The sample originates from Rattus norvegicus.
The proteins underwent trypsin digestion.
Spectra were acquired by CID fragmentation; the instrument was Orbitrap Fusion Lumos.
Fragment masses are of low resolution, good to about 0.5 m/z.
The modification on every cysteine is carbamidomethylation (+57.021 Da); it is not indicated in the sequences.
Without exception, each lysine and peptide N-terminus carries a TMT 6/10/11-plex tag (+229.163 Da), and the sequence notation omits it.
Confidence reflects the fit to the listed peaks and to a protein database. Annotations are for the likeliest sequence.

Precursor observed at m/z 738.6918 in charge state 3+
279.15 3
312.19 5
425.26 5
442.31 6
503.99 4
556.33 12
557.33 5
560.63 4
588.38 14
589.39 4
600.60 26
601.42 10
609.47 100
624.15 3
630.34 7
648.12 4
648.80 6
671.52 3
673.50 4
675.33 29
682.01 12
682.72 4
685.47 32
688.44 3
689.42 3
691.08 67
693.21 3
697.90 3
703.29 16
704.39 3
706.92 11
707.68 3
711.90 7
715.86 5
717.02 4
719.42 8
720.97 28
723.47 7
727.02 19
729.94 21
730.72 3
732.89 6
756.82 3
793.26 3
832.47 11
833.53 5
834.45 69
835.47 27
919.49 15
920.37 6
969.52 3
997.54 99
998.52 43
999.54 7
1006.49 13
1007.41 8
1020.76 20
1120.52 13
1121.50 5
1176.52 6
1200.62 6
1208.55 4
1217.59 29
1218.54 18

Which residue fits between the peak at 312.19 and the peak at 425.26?
The gap amounts to 113.07; the matching residue is leucine or isoleucine (L/I) at residue mass 113.08.

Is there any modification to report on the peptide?
No.

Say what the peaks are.
312.19: y2
425.26: y3
588.38: y4
703.29: y5
832.47: y6
919.49: y7
1006.49: y8
503.99: y8++
1120.52: y9
1217.59: y10
609.47: y10++
691.08: y11++
442.31: b2
556.33: b3
719.42: b4
834.45: b5
997.54: b6
1208.55: b8
1020.76: b15++
682.01: y11-H2O++
969.52: a6
557.33: b3 isotope
589.39: y4 isotope
704.39: y5 isotope
833.53: y6 isotope
835.47: b5 isotope
920.37: y7 isotope
998.52: b6 isotope
1007.41: y8 isotope
1121.50: y9 isotope
1218.54: y10 isotope

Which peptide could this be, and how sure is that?
VINYDYPNSSEDYIHR (firm, 99%)

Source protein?
Probable ATP-dependent RNA helicase DDX5 (Ddx5, A0A8I6G4Y3), residues 415 to 430.

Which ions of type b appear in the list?
b2, b3, b4, b5, b6, b8 and b15.

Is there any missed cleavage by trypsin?
None were missed.